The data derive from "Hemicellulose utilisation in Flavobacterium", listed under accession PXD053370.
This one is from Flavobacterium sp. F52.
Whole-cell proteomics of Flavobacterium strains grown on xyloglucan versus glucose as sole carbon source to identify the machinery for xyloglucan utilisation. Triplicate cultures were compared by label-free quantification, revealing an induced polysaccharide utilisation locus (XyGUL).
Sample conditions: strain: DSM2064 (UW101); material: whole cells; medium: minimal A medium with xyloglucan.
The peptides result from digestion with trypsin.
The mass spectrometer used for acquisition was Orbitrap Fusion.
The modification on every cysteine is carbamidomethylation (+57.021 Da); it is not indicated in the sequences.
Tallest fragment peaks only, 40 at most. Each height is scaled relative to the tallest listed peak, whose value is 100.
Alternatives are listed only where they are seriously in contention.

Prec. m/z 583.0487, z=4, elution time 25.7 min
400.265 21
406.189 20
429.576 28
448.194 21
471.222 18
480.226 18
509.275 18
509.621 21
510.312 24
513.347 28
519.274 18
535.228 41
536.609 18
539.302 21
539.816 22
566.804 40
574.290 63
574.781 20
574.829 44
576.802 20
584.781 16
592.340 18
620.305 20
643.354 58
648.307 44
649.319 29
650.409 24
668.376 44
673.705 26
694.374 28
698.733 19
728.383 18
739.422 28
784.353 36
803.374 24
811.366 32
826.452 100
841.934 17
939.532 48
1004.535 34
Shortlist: no peptide assigned
Observed mass: 2328.166 Da